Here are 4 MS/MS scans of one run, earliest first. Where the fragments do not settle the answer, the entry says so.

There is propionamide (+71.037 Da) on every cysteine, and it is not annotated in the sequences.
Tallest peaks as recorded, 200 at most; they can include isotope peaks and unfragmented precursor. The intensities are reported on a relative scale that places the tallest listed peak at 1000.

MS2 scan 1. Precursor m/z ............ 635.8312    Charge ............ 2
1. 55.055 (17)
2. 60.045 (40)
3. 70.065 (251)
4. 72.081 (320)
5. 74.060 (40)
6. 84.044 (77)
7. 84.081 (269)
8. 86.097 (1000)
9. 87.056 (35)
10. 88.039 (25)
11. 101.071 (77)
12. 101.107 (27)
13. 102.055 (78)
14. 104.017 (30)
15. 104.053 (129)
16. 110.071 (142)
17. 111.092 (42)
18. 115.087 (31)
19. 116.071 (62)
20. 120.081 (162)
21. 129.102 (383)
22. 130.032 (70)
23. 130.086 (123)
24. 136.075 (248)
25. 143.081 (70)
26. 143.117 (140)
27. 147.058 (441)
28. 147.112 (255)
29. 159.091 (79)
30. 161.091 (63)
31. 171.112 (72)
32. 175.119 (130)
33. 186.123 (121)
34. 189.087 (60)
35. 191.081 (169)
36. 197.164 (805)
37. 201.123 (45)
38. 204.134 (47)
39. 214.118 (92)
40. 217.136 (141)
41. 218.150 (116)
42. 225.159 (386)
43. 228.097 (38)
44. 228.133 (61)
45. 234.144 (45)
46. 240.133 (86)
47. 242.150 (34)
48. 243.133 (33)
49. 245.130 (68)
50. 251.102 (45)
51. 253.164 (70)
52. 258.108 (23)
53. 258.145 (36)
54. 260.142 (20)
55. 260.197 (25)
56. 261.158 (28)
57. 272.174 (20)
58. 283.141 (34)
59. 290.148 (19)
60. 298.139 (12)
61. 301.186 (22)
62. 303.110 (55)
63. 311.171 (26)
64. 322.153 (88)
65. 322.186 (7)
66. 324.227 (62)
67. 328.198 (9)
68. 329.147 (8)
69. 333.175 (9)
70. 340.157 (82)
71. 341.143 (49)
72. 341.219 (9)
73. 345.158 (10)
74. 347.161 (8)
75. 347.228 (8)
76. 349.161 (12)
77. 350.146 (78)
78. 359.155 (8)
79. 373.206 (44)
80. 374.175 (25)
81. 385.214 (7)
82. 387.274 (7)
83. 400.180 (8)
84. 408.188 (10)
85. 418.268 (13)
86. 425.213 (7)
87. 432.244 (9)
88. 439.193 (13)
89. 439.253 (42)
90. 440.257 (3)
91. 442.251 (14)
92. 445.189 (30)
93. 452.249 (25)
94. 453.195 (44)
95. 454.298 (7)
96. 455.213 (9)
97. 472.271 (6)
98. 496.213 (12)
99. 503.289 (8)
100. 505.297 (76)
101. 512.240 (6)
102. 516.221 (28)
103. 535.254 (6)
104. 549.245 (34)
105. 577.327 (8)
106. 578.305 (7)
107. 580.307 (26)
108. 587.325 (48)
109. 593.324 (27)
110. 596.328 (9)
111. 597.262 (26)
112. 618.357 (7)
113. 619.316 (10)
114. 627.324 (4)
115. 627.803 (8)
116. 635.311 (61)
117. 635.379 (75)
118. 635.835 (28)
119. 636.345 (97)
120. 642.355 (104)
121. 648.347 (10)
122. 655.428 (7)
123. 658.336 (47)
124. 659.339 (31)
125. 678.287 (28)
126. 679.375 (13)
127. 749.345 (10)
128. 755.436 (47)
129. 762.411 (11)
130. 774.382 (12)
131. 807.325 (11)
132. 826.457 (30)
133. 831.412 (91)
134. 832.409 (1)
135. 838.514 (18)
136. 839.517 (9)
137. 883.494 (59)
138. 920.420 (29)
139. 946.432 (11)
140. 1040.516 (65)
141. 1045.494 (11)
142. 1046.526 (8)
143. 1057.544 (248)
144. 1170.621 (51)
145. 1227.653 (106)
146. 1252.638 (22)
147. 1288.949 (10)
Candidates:
#1 [Carbamyl]-GLCGAIHSSIAK (80%)
Marked peaks:
86.10: imm(L/I)
129.10: y1-H2O
84.08: imm(K-NH3)
147.11: y1
1057.54: y10
110.07: imm(H)
130.09: y1-NH3
186.12: a2
218.15: y2
642.36: y6
214.12: b2
505.30: y5
1040.52: y10-NH3
883.49: y9
303.11: CGA internal
1170.62: y11
755.44: y7
201.12: y2-NH3
60.05: imm(S)
242.15: GAI internal
445.19: b4
516.22: b5
101.11: imm(K)
442.25: y9^2
418.27: y4
345.16: LCG internal
425.21: IHSS internal
322.19: AIH internal
627.32: p-NH3^2

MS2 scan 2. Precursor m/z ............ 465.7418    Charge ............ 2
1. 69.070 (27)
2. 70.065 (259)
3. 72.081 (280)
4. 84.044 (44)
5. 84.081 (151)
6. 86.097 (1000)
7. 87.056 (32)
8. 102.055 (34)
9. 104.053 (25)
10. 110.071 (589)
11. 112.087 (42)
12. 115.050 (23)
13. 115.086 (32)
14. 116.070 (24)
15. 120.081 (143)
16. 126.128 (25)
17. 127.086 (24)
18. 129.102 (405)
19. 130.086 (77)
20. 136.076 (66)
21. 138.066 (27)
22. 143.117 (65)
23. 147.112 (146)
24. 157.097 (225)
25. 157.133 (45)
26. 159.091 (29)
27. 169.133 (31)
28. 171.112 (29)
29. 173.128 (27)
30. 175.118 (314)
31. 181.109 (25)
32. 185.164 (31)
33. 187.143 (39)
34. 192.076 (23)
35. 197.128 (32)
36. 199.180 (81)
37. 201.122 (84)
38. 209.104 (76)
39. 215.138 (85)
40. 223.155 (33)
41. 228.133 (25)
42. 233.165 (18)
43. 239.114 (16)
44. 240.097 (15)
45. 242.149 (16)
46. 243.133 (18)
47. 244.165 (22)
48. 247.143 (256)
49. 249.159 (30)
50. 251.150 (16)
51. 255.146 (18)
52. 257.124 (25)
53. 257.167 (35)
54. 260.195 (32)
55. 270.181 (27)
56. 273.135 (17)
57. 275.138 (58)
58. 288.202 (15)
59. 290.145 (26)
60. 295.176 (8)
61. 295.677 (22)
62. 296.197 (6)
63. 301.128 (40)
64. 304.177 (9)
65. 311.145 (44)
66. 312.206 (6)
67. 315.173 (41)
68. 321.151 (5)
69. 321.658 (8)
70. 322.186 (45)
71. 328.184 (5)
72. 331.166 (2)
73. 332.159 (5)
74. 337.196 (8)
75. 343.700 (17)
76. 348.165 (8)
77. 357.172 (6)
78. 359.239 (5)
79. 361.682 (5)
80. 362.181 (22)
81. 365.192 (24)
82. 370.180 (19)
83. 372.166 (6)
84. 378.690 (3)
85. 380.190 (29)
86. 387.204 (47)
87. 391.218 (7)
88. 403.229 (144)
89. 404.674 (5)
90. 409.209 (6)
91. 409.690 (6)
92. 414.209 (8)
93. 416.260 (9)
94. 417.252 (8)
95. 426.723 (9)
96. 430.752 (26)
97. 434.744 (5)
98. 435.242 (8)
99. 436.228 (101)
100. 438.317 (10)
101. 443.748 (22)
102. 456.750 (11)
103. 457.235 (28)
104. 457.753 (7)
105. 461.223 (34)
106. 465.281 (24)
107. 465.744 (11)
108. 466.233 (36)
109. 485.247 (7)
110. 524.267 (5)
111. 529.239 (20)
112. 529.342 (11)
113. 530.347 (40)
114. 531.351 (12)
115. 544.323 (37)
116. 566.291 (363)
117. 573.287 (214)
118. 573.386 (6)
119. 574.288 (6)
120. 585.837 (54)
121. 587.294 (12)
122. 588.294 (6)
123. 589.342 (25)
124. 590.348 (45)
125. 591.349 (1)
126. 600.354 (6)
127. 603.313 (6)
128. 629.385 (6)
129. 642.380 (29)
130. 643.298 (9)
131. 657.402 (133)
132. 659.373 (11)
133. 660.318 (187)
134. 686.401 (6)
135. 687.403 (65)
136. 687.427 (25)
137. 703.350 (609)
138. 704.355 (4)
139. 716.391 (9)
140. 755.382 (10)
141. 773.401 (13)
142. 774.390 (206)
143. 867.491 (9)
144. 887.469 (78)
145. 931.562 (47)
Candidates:
#1 [Carbamyl]-LAHYIDR (85%)
Elemental formula: C41H63N13O12
Theoretical neutral mass: 929.4719 Da
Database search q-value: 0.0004
Marked peaks:
86.10: imm(L/I)
703.35: y5
110.07: imm(H)
129.10: a1
566.29: y4
175.12: y1
157.10: b1
774.39: y6
403.23: y3
209.10: AH internal
136.08: imm(Y)
275.14: y4-NH3^2
112.09: imm(R-NH3)
301.13: HY internal
290.15: y2
181.11: AH-CO internal
228.13: b2
365.19: b3
529.24: HYID internal
273.14: HY-CO internal
465.74: p^2
414.21: HYI internal
337.20: a3
485.25: AHYI internal
372.17: AHY internal
704.36: y5 iso1
378.69: b6^2

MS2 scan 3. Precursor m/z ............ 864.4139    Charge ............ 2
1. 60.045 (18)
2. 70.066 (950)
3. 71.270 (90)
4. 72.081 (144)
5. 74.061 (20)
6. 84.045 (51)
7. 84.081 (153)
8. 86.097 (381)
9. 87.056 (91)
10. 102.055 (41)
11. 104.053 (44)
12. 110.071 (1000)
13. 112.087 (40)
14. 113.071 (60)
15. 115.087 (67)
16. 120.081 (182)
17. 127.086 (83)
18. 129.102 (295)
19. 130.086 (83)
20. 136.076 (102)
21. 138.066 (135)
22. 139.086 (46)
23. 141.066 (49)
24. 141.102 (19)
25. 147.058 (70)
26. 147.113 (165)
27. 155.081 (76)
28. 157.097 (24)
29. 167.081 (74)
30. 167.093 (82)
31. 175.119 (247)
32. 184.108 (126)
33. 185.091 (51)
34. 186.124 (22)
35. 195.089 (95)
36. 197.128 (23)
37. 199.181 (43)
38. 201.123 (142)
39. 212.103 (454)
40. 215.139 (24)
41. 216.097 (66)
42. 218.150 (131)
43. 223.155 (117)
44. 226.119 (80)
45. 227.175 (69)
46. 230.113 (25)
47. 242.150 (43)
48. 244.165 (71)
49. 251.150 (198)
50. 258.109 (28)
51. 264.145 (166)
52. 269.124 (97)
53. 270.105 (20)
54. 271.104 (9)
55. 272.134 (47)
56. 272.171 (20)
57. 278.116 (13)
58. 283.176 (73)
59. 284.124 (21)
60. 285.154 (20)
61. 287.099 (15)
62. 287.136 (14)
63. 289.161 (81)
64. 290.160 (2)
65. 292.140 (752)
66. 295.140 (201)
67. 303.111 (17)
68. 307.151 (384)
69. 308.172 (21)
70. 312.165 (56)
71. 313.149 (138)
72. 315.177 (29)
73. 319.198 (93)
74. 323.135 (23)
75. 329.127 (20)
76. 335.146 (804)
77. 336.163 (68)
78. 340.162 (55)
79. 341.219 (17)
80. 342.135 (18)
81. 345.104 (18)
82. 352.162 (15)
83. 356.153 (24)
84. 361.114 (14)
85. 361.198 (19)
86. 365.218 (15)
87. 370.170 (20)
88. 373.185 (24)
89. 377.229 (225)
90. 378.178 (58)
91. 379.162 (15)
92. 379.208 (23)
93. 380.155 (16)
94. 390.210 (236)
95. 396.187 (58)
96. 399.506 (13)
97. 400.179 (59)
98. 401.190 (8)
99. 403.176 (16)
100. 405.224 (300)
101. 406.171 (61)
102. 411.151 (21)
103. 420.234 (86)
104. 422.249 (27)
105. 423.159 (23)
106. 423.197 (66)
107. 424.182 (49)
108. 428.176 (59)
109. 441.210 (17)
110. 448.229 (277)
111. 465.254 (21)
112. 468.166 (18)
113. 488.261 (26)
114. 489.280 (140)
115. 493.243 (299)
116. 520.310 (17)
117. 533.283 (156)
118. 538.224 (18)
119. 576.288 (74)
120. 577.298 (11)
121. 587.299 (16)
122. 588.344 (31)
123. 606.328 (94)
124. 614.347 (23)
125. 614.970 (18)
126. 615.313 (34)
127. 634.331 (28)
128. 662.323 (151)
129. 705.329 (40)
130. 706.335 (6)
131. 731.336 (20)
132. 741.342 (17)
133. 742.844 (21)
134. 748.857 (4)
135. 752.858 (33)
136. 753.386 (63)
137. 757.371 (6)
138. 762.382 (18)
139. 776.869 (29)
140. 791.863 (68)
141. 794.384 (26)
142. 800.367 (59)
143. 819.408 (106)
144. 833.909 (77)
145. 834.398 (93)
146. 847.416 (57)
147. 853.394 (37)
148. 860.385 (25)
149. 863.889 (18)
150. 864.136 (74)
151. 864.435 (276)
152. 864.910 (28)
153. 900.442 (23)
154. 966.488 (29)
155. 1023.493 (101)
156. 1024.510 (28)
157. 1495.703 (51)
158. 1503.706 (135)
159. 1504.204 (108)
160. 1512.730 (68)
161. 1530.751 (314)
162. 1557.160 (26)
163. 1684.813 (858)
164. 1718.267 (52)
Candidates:
#1 [Carbamyl]-PGHLQEGFGCVVTNR (65%)
Marked peaks:
110.07: imm(H)
70.07: imm(P)
335.15: b3
307.15: a3
86.10: imm(L/I)
1530.75: y13
448.23: b4
175.12: y1
390.21: y3
120.08: imm(F)
72.08: imm(V)
489.28: y4
819.41: y7
1023.49: y9
87.06: imm(N)
420.23: a4
289.16: y2
576.29: b5
1512.73: y13-H2O
113.07: a1
84.05: imm(E-H2O)
141.07: b1
272.13: y2-NH3
102.06: imm(E)
112.09: imm(R-NH3)
705.33: b6
588.34: y5
966.49: y8
794.38: y14^2
373.19: y3-NH3
379.21: HLQ internal
308.17: GHL internal
74.06: imm(T)
706.34: b6 iso1
757.37: y13-NH3^2

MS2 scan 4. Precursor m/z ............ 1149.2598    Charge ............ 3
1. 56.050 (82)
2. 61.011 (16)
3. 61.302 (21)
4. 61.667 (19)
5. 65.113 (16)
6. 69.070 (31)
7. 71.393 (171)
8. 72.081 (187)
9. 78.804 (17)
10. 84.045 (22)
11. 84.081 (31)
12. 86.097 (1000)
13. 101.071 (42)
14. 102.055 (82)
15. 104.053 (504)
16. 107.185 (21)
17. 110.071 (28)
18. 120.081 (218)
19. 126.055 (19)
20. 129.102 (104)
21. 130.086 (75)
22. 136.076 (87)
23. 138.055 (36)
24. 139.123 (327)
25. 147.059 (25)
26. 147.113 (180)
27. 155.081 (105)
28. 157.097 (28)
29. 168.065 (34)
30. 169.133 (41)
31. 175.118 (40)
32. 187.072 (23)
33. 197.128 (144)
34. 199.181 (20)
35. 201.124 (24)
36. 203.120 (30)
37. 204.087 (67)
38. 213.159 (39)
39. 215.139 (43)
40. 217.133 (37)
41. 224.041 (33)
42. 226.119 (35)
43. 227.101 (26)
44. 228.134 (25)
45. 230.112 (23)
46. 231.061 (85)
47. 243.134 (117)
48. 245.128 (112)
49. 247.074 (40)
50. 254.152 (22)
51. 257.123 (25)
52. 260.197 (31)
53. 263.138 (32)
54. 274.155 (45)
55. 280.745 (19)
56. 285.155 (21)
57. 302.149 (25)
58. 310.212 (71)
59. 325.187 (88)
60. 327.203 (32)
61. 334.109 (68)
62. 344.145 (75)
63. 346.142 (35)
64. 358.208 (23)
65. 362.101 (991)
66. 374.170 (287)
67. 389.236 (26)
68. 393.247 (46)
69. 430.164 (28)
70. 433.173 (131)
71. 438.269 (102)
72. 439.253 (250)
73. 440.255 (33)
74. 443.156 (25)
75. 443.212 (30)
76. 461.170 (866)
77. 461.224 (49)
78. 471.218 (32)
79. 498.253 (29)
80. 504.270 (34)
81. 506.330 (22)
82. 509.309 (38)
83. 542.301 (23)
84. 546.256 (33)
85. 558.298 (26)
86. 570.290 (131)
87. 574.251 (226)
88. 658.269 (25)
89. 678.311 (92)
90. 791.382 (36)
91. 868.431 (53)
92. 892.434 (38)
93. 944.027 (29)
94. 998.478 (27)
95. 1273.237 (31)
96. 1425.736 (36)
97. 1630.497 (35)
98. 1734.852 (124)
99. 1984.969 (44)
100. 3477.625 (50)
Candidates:
#1 DDMVLP[Oxidation]FEPVPVIEIPGFGNLSAVTICDELK at M+1 (15%)
#2 DDMVLPFEP[Oxidation]VPVIEIPGFGNLSAVTICDELK at M+1 (15%)
#3 DDMVLPFEPVP[Oxidation]VIEIPGFGNLSAVTICDELK at M+1 (15%)
#4 DDMVLPFEPVPVIEIP[Oxidation]GFGNLSAVTICDELK at M+1 (5%)
Marked peaks for the first candidate:
86.10: imm(L/I)
362.10: b3
461.17: b4
104.05: imm(M)
374.17: FEP internal
439.25: PVIE internal
574.25: b5
120.08: imm(F)
72.08: imm(V)
147.11: y1
197.13: PV internal
433.17: a4
1734.85: y16
243.13: IE internal
155.08: PG internal
129.10: y1-H2O
678.31: y5
231.06: b2
102.06: imm(E)
130.09: y1-NH3
310.21: PVI internal
334.11: a3
393.25: PVPV internal
215.14: TI internal
169.13: PV-CO internal
247.07: DM internal
213.16: VL internal
892.43: y7
791.38: y6
346.14: DMV internal
504.27: y4
546.26: a5
440.26: PVIE internal iso1
260.20: y2
84.08: imm(K-NH3)
389.24: y3
227.10: EP internal
302.15: PGF internal
228.13: NL internal
443.16: b4-H2O
201.12: LS internal
84.05: imm(E-H2O)
506.33: PVPVI internal
285.16: GNL internal

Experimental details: Sample species: Homo sapiens. Proof-of-concept study creating L-DOPA-containing peptides by enzymatic tyrosinase conversion of a whole-proteome digest, to support detection of L-DOPA misincorporation into proteins. A pooled digest of untreated SH-SY5Y neuroblastoma cells was analysed unconverted and after tyrosinase conversion at three enzyme-to-peptide ratios. Recorded for this sample: strain: SH-SY5Y; material: cell lysate tryptic digest (pooled, untreated cells); treatment: none (unconverted control digest); dose: none. The peptides result from digestion with trypsin. Acquisition was done on Q Exactive.